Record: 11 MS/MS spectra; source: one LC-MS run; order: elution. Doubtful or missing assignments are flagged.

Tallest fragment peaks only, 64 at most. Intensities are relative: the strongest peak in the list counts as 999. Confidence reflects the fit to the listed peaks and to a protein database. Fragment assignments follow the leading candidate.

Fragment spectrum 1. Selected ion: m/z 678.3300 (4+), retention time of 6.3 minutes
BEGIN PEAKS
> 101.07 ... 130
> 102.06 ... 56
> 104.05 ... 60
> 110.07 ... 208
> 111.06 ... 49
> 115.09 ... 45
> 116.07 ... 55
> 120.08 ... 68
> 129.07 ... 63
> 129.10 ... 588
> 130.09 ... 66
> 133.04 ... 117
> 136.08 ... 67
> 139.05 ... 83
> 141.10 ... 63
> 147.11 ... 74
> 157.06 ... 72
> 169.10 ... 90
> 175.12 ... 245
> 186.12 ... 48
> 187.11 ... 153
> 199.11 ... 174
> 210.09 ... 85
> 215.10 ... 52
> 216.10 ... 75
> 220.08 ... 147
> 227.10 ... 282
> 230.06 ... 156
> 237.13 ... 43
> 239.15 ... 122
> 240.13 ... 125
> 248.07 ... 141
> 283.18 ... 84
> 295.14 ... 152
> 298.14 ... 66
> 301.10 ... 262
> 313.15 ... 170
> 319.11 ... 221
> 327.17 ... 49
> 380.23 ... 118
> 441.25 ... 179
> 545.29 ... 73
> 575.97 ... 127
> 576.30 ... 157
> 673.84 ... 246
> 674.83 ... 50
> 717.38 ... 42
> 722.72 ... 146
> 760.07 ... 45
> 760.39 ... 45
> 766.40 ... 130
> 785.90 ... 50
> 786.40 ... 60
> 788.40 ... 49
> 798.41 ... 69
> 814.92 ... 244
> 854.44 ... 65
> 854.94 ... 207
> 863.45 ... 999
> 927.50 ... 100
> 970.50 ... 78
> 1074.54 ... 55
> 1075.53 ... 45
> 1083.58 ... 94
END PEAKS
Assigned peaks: y1 = 175.12, y9 2+ = 545.29, y11 2+ = 673.84, y13 2+ = 766.40, y14 2+ = 814.92, y15 2+ = 863.45, y15 3+ = 575.97, y16 2+ = 927.50, y19 2+ = 1083.58, y19 3+ = 722.72, b2 = 248.07, b3 = 319.11, y15-H2O 2+ = 854.44, y15-NH3 2+ = 854.94, b2-H2O = 230.06, b3-H2O = 301.10, a1 = 133.04, a2 = 220.08, internal-AP-CO = 141.10, internal-AP = 169.10, internal-GK = 186.12, internal-PE-CO = 199.11, internal-SQ = 216.10, internal-PE = 227.10, internal-PGK = 283.18, internal-PSQ-H2O = 295.14, internal-APE = 298.14, internal-PSQ = 313.15, internal-KPPG = 380.23, internal-PSQK = 441.25, Imm-Q = 101.07, Imm-E = 102.06, Imm-Y = 136.08, y15 3+ M+1 = 576.30
Candidate: C(cam)SAPEPSQKPPGKPC(cam)PGLAYEQRR
Confidence: 90%
Molecular formula: C115H184N36O36S2
Monoisotopic mass: 2709.3115 Da
Mass error: -7.6 ppm
Neutral mass: 2709.291 Da

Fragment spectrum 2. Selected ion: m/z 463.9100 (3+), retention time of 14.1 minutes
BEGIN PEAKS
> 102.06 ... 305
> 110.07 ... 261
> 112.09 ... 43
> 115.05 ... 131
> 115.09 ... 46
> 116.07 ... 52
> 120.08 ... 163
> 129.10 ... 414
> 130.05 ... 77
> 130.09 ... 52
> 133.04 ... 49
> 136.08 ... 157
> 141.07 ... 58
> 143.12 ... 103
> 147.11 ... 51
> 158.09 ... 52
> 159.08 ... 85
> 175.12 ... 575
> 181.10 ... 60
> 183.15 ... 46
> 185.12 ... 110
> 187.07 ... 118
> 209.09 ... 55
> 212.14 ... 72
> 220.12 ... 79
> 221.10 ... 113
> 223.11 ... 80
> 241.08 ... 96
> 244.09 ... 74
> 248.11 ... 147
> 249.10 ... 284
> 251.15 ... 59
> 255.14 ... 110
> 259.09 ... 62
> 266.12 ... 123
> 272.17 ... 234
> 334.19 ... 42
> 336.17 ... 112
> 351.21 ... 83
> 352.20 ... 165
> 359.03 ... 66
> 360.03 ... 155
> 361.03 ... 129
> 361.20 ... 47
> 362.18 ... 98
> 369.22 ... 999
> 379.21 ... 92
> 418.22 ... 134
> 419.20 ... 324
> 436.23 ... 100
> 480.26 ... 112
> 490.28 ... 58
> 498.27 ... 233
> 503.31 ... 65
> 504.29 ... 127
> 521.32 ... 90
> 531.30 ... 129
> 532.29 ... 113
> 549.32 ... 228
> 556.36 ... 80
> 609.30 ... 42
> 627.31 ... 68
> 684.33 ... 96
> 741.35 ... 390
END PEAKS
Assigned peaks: y1 = 175.12, y2 = 272.17, y3 = 369.22, y3 2+ = 185.12, y4 = 498.27, y5 = 627.31, y6 = 684.33, y7 = 741.35, b2 = 266.12, b3 = 379.21, b4 = 436.23, b5 = 549.32, y1-NH3 = 158.09, y2-NH3 = 255.14, y3-NH3 = 352.20, y4-H2O = 480.26, y5-H2O = 609.30, b2-H2O = 248.11, b2-NH3 = 249.10, b3-H2O = 361.20, b3-NH3 = 362.18, b4-H2O = 418.22, b4-NH3 = 419.20, b5-H2O = 531.30, b5-NH3 = 532.29, a3 = 351.21, a5 = 521.32, internal-GG = 115.05, internal-GE-CO = 159.08, internal-GE = 187.07, internal-EE-H2O = 241.08, internal-GGE = 244.09, internal-HL = 251.15, internal-EE = 259.09, Imm-E = 102.06, Imm-H = 110.07, Imm-R-NH3 = 112.09
Candidate: QHLGLVGGEEPPR picked at isotope +1
Confidence: 90%
Molecular formula: C60H97N19O19
Monoisotopic mass: 1387.7208 Da
Neutral mass: 1388.708 Da (M+1 peak)

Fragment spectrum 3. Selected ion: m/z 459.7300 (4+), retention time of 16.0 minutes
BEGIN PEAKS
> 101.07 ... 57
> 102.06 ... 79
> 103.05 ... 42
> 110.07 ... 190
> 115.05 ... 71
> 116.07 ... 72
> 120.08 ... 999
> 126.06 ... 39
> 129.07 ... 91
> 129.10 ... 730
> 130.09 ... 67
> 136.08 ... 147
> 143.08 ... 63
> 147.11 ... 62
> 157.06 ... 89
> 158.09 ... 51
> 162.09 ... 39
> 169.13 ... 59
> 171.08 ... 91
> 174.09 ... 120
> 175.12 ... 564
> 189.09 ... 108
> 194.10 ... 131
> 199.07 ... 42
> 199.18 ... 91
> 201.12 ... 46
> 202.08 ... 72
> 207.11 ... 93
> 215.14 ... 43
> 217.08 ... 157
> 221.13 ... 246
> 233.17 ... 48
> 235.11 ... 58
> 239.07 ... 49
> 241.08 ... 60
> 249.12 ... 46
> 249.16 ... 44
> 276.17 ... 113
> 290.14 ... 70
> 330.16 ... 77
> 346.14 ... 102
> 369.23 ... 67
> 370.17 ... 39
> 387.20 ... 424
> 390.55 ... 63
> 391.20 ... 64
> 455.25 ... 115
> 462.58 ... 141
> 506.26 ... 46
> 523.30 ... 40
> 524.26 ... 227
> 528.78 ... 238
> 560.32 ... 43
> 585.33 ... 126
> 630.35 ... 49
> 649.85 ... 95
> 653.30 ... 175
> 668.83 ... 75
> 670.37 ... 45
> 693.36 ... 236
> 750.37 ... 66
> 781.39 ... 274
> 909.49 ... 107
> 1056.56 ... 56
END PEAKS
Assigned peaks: y1 = 175.12, y2 = 290.14, y3 = 387.20, y3 2+ = 194.10, y4 = 524.26, y5 = 653.30, y6 = 781.39, y6 2+ = 391.20, y7 = 909.49, y7 2+ = 455.25, y8 = 1056.56, y8 2+ = 528.78, y9 2+ = 585.33, y9 3+ = 390.55, y10 2+ = 649.85, y11 2+ = 693.36, y11 3+ = 462.58, b2 = 202.08, y1-NH3 = 158.09, y3-NH3 = 370.17, a2 = 174.09, internal-ST-H2O = 171.08, internal-ST = 189.09, internal-SE-H2O = 199.07, internal-FS-CO = 207.11, internal-SE = 217.08, internal-TF-CO = 221.13, internal-FS = 235.11, internal-TF = 249.12, internal-FK = 276.17, internal-SEI = 330.16, internal-KKEH = 523.30, Imm-E = 102.06, Imm-H = 110.07, Imm-F = 120.08
Candidate: NSTFSEIFKKEHPDR picked at isotope +1
Confidence: 60%
Next best: N(deam)STFSEIFKKEHPDR, probability 30%
Neutral mass: 1834.891 Da (M+1 peak)

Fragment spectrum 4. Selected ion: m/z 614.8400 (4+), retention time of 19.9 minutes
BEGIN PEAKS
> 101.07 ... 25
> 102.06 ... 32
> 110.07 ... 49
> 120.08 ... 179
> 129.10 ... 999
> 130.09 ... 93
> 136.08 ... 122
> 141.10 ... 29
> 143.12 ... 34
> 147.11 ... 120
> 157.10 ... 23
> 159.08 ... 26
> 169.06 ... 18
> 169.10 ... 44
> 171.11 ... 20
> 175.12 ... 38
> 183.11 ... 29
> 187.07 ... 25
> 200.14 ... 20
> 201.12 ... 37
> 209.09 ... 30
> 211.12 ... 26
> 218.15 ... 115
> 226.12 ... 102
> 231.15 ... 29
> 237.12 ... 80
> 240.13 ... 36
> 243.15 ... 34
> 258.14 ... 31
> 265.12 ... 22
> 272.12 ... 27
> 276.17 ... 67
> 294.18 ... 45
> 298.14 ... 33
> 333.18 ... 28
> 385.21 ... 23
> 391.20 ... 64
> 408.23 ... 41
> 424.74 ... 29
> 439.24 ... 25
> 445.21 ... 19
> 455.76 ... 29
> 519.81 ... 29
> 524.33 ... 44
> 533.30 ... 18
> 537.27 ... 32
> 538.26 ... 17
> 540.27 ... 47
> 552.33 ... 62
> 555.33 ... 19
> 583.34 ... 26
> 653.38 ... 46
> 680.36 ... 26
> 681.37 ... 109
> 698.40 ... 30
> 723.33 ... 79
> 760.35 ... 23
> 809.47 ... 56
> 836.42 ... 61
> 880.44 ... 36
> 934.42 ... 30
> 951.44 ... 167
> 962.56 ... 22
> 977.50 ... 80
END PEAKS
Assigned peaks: y1 = 147.11, y2 = 218.15, y3 = 333.18, y5 = 533.30, y6 = 680.36, y8 = 880.44, y9 = 977.50, b5 = 439.24, b6 = 552.33, b7 = 681.37, b8 = 809.47, b9 2+ = 455.76, y1-H2O = 129.10, y1-NH3 = 130.09, y2-H2O = 200.14, y2-NH3 = 201.12, y5-H2O 2+ = 258.14, b2-NH3 = 211.12, a6 = 524.33, a7 = 653.38, internal-PAE = 298.14, internal-PAEF = 445.21, Imm-E = 102.06, Imm-F = 120.08
Candidate: ARGPGLEKTGVAVNKPAEFTVDAK picked at isotope +1
Confidence: 90%
Molecular formula: C108H179N31O34
Monoisotopic mass: 2454.3231 Da
Neutral mass: 2455.331 Da (M+1 peak)

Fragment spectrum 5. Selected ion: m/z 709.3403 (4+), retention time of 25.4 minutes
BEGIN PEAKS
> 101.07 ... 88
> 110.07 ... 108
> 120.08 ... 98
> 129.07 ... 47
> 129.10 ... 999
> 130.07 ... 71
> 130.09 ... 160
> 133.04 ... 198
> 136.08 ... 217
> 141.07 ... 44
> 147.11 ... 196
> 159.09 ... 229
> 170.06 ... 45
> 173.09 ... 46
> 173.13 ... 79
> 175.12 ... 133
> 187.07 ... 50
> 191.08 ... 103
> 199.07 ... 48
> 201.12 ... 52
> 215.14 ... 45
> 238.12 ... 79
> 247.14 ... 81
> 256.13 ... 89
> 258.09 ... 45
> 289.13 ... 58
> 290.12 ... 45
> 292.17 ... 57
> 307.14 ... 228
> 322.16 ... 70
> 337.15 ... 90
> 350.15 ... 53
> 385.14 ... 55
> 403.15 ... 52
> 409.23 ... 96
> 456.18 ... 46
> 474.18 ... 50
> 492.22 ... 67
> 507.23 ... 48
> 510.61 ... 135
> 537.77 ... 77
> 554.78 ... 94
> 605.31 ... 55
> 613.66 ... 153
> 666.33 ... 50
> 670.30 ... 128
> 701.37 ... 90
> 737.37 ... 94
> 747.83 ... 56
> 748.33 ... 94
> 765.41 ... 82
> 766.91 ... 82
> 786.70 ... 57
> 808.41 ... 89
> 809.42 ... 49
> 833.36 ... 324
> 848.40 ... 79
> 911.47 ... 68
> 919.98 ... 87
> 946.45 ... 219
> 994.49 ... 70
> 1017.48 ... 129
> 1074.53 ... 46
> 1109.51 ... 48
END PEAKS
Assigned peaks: y1 = 147.11, y2 = 307.14, y4 = 492.22, y5 = 605.31, y7 2+ = 409.23, y13 2+ = 765.41, y13 3+ = 510.61, y16 2+ = 919.98, y16 3+ = 613.66, y21 3+ = 848.40, b2 = 292.17, y1-H2O = 129.10, y1-NH3 = 130.09, y2-H2O = 289.13, y2-NH3 = 290.12, y16-NH3 2+ = 911.47, Imm-Q = 101.07, Imm-C(cam) = 133.04, Imm-Y = 136.08, Imm-W = 159.09
Candidate: KYWNDC(cam)EPPDSRRPSEIVIGQC(cam)K
Confidence: 90%
Molecular formula: C121H188N36O39S2
Monoisotopic mass: 2833.3276 Da
Mass error: +1.6 ppm
Neutral mass: 2833.332 Da

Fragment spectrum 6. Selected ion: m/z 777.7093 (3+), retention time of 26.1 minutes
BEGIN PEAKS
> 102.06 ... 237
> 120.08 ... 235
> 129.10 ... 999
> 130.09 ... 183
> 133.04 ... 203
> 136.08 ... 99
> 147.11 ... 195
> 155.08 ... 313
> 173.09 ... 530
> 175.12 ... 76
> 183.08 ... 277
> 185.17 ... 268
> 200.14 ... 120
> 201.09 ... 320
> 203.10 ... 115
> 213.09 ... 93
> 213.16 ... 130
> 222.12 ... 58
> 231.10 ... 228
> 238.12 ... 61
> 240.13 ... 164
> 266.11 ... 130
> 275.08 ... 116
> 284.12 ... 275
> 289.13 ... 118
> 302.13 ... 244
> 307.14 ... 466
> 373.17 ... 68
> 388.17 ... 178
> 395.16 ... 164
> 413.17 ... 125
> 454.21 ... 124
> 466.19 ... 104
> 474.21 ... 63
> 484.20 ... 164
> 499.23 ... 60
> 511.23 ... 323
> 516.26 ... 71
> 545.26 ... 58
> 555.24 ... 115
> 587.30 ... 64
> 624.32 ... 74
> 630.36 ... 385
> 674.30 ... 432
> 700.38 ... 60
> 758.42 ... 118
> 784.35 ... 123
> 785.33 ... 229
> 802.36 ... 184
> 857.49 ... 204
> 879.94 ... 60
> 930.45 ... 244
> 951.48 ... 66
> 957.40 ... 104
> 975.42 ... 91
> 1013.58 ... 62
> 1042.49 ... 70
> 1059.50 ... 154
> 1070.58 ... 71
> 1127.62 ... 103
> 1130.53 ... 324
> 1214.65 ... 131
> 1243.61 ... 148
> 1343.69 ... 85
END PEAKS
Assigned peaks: y1 = 147.11, y2 = 307.14, y3 = 454.21, y4 = 511.23, y5 = 674.30, y6 = 802.36, y7 = 930.45, y8 = 1059.50, y9 = 1130.53, y10 = 1243.61, y14 2+ = 879.94, b2 = 201.09, b3 = 302.13, b9 = 975.42, y1-H2O = 129.10, y1-NH3 = 130.09, y2-H2O = 289.13, y6-NH3 = 785.33, b2-H2O = 183.08, b3-H2O = 284.12, b4-H2O = 413.17, b5-H2O = 484.20, b6-H2O = 555.24, a1 = 102.06, a2 = 173.09, internal-AK = 200.14, internal-TE-CO = 203.10, internal-TE-H2O = 213.09, internal-TE = 231.10, internal-C(cam)N = 275.08, internal-ATEA = 373.17, internal-C(cam)NL = 388.17, internal-AKC(cam)N = 474.21, internal-KC(cam)NL = 516.26, Imm-F = 120.08, Imm-C(cam) = 133.04, Imm-Y = 136.08
Candidate: EATEAAKC(cam)NLLAEKQYGFC(cam)K
Confidence: 99%
Molecular formula: C100H159N27O33S2
Monoisotopic mass: 2330.1035 Da
Mass error: +1.1 ppm
Neutral mass: 2330.106 Da

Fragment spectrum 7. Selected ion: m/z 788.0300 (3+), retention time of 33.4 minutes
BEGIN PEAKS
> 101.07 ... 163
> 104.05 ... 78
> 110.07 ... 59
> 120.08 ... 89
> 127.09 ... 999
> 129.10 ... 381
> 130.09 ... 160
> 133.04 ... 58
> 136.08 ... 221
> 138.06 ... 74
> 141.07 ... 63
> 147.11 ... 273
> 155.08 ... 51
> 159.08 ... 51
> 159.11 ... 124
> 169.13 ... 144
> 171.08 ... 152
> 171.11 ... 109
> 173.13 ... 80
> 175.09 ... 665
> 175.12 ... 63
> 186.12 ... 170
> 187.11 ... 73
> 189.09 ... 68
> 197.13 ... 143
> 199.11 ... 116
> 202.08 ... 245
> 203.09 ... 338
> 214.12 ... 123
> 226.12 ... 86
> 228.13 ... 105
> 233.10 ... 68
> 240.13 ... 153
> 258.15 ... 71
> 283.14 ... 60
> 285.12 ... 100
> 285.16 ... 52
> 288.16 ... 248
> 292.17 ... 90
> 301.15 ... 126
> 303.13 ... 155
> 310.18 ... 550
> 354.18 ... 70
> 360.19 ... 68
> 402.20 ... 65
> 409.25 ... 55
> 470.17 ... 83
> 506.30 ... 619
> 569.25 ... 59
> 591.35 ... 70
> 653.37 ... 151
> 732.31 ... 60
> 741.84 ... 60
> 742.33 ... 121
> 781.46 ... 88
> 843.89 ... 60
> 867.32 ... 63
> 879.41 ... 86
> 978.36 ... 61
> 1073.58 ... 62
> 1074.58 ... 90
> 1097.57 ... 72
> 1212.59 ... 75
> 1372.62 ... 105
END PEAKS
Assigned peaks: y1 = 147.11, y2 = 310.18, y3 = 409.25, y4 = 506.30, y5 = 653.37, y6 = 781.46, y9 = 1097.57, y10 = 1212.59, y11 = 1372.62, y14 2+ = 843.89, y15 2+ = 879.41, b2 = 203.09, y1-H2O = 129.10, y1-NH3 = 130.09, y2-H2O = 292.17, y12-H2O 2+ = 741.84, y12-NH3 2+ = 742.33, a2 = 175.09, internal-AS-H2O = 141.07, internal-AS = 159.08, internal-SV-CO = 159.11, internal-PV-CO = 169.13, internal-TS-H2O = 171.08, internal-VA = 171.11, internal-SV = 187.11, internal-TS = 189.09, internal-PV = 197.13, internal-NS = 202.08, internal-VQ = 228.13, internal-MT = 233.10, internal-PVY = 360.19, Imm-Q = 101.07, Imm-M = 104.05, Imm-F = 120.08, Imm-C(cam) = 133.04, Imm-Y = 136.08
Candidate: AMTSN(deam)VASVQC(cam)DNSDKFPVYK
Confidence: 85%
Next best: AMTSNVASVQC(cam)DNSDKFPVYK picked at isotope +1, probability 15%
Molecular formula: C100H156N26O36S2
Monoisotopic mass: 2361.0617 Da
Mass error: +2.7 ppm
Neutral mass: 2361.068 Da

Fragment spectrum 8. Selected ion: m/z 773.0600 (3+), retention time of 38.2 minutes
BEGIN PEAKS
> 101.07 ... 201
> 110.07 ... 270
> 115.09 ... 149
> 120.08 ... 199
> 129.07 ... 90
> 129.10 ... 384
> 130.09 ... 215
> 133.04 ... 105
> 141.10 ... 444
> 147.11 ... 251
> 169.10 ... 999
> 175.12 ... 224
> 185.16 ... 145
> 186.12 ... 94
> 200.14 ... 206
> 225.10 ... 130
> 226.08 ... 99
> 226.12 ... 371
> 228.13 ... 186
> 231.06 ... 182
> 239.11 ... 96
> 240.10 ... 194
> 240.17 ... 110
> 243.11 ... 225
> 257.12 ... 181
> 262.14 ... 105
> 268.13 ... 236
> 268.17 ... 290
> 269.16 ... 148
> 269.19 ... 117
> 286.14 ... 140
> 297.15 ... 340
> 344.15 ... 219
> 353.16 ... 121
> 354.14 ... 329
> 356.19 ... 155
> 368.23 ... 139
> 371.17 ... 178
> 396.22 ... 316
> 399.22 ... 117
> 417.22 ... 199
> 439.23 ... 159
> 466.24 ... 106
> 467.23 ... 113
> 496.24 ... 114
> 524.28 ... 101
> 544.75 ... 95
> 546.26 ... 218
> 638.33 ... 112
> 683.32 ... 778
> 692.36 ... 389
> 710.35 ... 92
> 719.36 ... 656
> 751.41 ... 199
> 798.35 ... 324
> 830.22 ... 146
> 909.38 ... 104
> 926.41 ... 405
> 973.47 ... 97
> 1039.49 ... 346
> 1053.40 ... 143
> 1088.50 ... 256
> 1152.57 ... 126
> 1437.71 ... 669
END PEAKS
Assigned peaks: y1 = 175.12, y3 = 417.22, y4 = 546.26, y5 = 683.32, y6 = 798.35, y7 = 926.41, y8 = 1039.49, y9 = 1152.57, y12 = 1437.71, y12 2+ = 719.36, b2 = 129.07, b3 = 226.12, b4 = 297.15, b5 = 396.22, b6 = 524.28, y7-NH3 = 909.38, y12-H2O 2+ = 710.35, a2 = 101.07, a4 = 269.16, a5 = 368.23, internal-PST-H2O = 268.13, internal-PAV = 268.17, internal-PST = 286.14, internal-VQQ = 356.19, internal-QQN = 371.17, internal-IPST = 399.22, internal-PAVQQN = 638.33, Imm-H = 110.07
Candidate: GAPAVQQNIPSTLLQDHENQR picked at isotope +1
Confidence: 80%
Next best: GAPAVQQN(deam)IPSTLLQDHENQR, probability 5%
Neutral mass: 2316.158 Da (M+1 peak)

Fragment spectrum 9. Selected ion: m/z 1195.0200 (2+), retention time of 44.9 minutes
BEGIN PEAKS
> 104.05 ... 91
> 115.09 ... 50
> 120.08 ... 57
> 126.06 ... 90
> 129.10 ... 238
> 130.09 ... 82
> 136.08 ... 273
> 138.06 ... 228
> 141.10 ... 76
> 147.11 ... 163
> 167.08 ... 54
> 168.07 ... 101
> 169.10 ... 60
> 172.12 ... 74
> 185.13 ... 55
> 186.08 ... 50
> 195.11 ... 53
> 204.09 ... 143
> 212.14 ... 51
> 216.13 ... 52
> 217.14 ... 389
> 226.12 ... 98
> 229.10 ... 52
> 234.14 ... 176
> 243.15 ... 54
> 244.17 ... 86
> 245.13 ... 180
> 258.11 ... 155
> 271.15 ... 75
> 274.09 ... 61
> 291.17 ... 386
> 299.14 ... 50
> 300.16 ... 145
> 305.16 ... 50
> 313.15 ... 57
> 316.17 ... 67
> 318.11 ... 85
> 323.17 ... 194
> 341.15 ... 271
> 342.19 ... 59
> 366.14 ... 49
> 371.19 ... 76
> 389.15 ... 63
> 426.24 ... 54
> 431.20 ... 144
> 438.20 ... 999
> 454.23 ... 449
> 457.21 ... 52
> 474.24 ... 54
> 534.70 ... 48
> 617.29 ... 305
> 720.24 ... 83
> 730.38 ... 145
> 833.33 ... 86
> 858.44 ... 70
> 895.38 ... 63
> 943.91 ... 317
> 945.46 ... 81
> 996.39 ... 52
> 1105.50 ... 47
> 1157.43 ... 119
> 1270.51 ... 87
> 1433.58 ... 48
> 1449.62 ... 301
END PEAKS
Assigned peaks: y1 = 147.11, y2 = 234.14, y3 = 291.17, y4 = 454.23, y5 = 617.29, y6 = 730.38, y8 = 858.44, y9 = 945.46, y10 = 1105.50, y13 = 1449.62, y16 2+ = 895.38, y17 2+ = 943.91, b2 = 245.13, b3 = 316.17, b4 = 431.20, y1-H2O = 129.10, y1-NH3 = 130.09, y2-H2O = 216.13, a2 = 217.14, internal-AP-CO = 141.10, internal-AP = 169.10, internal-LA = 185.13, internal-PP = 195.11, internal-PQ = 226.12, internal-ADA = 258.11, internal-LAD = 300.16, internal-PPQ = 323.17, internal-PQD = 341.15, internal-LADA = 371.19, internal-PPQD = 438.20, Imm-M = 104.05, Imm-Y = 136.08
Candidate: MLADAPPQDPSC(cam)C(cam)SGALYYGSK picked at isotope +1
Confidence: 90%
Molecular formula: C101H154N26O35S3
Monoisotopic mass: 2387.0232 Da
Neutral mass: 2388.025 Da (M+1 peak)

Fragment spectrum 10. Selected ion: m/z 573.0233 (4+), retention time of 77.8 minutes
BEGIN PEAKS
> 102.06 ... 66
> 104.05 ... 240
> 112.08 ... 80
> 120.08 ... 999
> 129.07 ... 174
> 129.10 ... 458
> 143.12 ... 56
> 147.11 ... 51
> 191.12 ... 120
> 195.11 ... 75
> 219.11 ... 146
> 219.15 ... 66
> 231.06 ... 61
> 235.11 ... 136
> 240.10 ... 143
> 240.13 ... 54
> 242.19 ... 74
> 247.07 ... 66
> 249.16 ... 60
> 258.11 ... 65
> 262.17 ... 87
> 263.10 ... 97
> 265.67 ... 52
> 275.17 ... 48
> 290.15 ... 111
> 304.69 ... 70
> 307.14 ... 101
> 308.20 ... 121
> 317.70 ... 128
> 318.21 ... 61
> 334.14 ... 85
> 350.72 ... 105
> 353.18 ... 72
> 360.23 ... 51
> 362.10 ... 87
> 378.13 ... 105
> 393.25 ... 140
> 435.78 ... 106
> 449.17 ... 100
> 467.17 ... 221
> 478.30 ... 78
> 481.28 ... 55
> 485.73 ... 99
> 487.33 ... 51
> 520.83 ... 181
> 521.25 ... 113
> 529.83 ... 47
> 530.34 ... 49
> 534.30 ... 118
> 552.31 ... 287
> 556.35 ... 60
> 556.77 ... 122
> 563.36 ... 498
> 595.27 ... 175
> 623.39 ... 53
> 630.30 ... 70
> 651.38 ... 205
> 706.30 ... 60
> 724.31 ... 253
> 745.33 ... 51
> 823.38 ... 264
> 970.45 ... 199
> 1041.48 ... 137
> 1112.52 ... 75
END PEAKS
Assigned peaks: y1 = 147.11, y2 = 307.14, y3 = 467.17, y4 = 595.27, y5 = 724.31, y6 = 823.38, y7 = 970.45, y7 2+ = 485.73, y8 = 1041.48, y8 2+ = 521.25, y9 = 1112.52, y9 2+ = 556.77, y10 2+ = 630.30, y12 2+ = 745.33, b2 = 258.11, y1-H2O = 129.10, y3-H2O = 449.17, y5-H2O = 706.30, b2-H2O = 240.10, b3-H2O = 353.18, b4-H2O = 481.28, b5-H2O = 552.31, b6-H2O = 651.38, a1 = 102.06, internal-FA-CO = 191.12, internal-FA = 219.11, internal-DD = 231.06, internal-DF-CO = 235.11, internal-LK = 242.19, internal-MD = 247.07, internal-DF = 263.10, internal-FAA = 290.15, internal-DFA = 334.14, internal-MDD = 362.10, internal-DDF = 378.13, Imm-M = 104.05, Imm-F = 120.08
Candidate: EQLKAVMDDFAAFVEKC(cam)C(cam)K
Confidence: 99%
Molecular formula: C99H157N25O31S3
Monoisotopic mass: 2288.0639 Da
Mass error: +0.1 ppm
Neutral mass: 2288.064 Da

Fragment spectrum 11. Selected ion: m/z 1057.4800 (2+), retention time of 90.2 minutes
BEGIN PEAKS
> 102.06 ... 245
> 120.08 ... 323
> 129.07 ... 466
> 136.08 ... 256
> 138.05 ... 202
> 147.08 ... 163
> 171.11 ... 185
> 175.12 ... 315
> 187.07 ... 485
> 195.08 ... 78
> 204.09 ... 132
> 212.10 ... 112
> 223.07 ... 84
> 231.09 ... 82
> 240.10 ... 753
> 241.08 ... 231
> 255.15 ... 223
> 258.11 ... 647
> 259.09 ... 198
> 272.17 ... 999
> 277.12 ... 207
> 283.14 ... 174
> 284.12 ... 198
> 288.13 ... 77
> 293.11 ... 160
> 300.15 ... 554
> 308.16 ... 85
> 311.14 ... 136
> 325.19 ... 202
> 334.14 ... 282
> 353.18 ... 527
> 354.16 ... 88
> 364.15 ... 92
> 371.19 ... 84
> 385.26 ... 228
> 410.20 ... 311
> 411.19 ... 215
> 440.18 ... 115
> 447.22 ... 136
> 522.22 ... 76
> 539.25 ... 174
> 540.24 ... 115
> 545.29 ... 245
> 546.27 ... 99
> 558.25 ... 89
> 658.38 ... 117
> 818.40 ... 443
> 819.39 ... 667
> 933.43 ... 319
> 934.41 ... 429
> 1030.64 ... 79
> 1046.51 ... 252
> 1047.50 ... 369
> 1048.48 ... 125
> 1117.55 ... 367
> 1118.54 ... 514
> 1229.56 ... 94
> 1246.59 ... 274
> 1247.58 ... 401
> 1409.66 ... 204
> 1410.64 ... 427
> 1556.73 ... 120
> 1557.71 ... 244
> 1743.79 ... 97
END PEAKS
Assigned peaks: y1 = 175.12, y2 = 272.17, y3 = 385.26, y4 = 545.29, y5 = 658.38, y6 = 818.40, y7 = 933.43, y8 = 1046.51, y9 = 1117.55, y10 = 1246.59, y11 = 1409.66, y12 = 1556.73, b2 = 258.11, b3 = 371.19, y2-NH3 = 255.15, y10-NH3 = 1229.56, b2-H2O = 240.10, b2-NH3 = 241.08, b3-H2O = 353.18, b3-NH3 = 354.16, b4-H2O = 410.20, b4-NH3 = 411.19, b5-H2O = 539.25, a1 = 102.06, p-NH3 2+ = 1048.48, internal-LG = 171.11, internal-GE = 187.07, internal-EF = 277.12, internal-FY-CO = 283.14, internal-YE = 293.11, internal-LGE = 300.15, internal-FY = 311.14, internal-GEF = 334.14, internal-YEA = 364.15, internal-EFY = 440.18, internal-LGEF = 447.22, Imm-F = 120.08, Imm-Y = 136.08
Candidate: EQLGEFYEALDC(cam)LC(cam)IPR picked at isotope +1
Confidence: 90%
Molecular formula: C92H141N23O30S2
Monoisotopic mass: 2111.9656 Da
Neutral mass: 2112.945 Da (M+1 peak)

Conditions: In terms of species, the sample is from Homo sapiens. Enzyme used for proteolysis: trypsin. These are HCD spectra.